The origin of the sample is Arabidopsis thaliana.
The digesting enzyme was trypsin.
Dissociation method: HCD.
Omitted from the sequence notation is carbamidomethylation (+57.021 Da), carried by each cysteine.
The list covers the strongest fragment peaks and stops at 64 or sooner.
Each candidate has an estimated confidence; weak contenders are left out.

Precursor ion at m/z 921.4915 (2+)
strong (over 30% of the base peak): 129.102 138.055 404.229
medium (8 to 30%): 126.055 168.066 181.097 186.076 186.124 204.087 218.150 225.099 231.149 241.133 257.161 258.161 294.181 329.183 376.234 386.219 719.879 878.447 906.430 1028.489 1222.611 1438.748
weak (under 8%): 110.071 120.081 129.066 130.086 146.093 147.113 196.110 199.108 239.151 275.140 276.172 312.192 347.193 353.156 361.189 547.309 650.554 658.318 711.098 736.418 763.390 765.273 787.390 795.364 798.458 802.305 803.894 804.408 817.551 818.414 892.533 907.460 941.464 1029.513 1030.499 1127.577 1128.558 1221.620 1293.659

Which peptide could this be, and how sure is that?
AGKFPTLVSHQESLEAK - 0.99

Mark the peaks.
y1 at 147.113 | y2 at 218.150 | y3 at 347.193 | y5 at 547.309 | y7 at 804.408 | y8 at 941.464 | y9 at 1028.489 | y10 at 1127.577 | y13 at 1438.748 | y13^2+ at 719.879 | b2 at 129.066 | b3 at 257.161 | b4 at 404.229 | y1-18 at 129.102 | y1-17 at 130.086 | y3-18 at 329.183 | y7-17 at 787.390 | b3-18 at 239.151 | b4-18 at 386.219 | a4 at 376.234 | internal PTL-18 at 294.181 | internal PTL at 312.192 | internal SHQ at 353.156 | imm(H) at 110.071 | imm(F) at 120.081

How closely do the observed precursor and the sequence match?
Calc. m/z 921.4914, error +0.1 ppm.

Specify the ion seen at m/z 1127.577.
At m/z 1127.577 the ion is y10, which denotes the last 10 residues (VSHQESLEAK), charge 1+.